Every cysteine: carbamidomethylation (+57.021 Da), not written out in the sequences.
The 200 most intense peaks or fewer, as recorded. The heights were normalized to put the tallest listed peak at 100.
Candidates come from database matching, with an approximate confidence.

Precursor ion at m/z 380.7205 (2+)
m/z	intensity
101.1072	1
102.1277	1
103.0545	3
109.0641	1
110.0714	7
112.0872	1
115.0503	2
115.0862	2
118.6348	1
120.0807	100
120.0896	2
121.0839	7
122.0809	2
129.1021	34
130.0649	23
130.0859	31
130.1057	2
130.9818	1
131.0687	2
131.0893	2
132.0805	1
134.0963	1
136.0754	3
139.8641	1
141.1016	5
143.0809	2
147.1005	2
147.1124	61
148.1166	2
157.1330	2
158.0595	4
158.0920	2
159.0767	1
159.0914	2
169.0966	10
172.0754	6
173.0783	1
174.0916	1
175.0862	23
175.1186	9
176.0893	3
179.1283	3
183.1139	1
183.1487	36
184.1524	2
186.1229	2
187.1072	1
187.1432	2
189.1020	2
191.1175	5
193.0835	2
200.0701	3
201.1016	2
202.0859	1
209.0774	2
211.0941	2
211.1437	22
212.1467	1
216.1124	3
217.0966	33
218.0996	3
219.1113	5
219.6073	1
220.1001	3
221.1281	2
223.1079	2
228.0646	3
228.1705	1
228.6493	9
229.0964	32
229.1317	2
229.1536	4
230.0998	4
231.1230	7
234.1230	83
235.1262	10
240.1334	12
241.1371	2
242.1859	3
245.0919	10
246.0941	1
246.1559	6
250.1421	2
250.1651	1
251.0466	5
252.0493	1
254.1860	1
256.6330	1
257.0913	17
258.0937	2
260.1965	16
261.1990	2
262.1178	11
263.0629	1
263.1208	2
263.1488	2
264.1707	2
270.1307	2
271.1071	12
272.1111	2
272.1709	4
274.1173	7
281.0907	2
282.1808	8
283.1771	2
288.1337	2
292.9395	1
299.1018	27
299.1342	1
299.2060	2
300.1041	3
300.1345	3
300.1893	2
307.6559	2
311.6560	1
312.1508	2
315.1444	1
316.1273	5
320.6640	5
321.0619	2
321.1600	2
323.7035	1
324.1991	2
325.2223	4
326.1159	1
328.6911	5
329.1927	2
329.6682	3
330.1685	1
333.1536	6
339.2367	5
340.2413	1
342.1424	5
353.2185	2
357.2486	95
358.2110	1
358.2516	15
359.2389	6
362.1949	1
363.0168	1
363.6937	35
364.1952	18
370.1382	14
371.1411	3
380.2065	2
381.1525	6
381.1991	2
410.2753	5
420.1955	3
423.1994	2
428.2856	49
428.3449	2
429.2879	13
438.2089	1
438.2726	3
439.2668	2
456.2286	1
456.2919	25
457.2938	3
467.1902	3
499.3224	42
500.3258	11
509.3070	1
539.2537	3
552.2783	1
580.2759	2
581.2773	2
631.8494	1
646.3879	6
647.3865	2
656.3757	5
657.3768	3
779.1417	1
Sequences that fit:
1. NFAAPLK - 0.99
PTMs: none
Formula: C36H57N9O9
Calculated mass: 759.4279 Da
Explained intensity: 58%
Protein match: Apolipoprotein B-100 (LOC106571178, A0A1S3M854)
Location: 731-737
Species: Salmo salar
Residues whose order the peaks leave open: none
Labelled peaks:
imm. K: 101.1072
internal-AA-CO: 115.0862
imm. F: 120.0807
imm. F isotope: 121.0839
y1-H2O: 129.1021
y1-NH3: 130.0859
y1-H2O isotope: 130.1057
internal-AP-CO: 141.1016
internal-AA: 143.0809
y1: 147.1124
y1 isotope: 148.1166
internal-AP: 169.0966
internal-PL-CO: 183.1487
internal-PL-CO isotope: 184.1524
internal-FA-CO: 191.1175
internal-PL: 211.1437
internal-PL isotope: 212.1467
internal-FA: 219.1113
a2: 234.1230
a2 isotope: 235.1262
internal-AAP: 240.1334
internal-AAP isotope: 241.1371
y2-H2O: 242.1859
b2-NH3: 245.0919
b2-NH3 isotope: 246.0941
y5++: 250.1651
y2: 260.1965
y2 isotope: 261.1990
b2: 262.1178
b2 isotope: 263.1208
internal-APL: 282.1808
b3-H2O: 315.1444
b3-NH3: 316.1273
b3: 333.1536
y3-H2O: 339.2367
y3-H2O isotope: 340.2413
internal-AAPL: 353.2185
y3: 357.2486
y3 isotope: 358.2516
y4-H2O: 410.2753
y4: 428.2856
y4 isotope: 429.2879
y5: 499.3224
y5 isotope: 500.3258
y6: 646.3879
y6 isotope: 647.3865
Apparently also in the isolation window: DGKHTFPIAR (3+, m/z 381.21): y1 175.1186, y2 246.1559, y3 359.2389, b4 438.2089, y4 456.2919, b5 539.2537

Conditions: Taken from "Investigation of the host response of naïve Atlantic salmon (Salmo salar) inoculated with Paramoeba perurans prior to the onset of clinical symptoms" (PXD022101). Organism of origin: Salmo salar. Sample details: material: blood serum. Cleaved with trypsin. Instrument and fragmentation method: Q Exactive, HCD.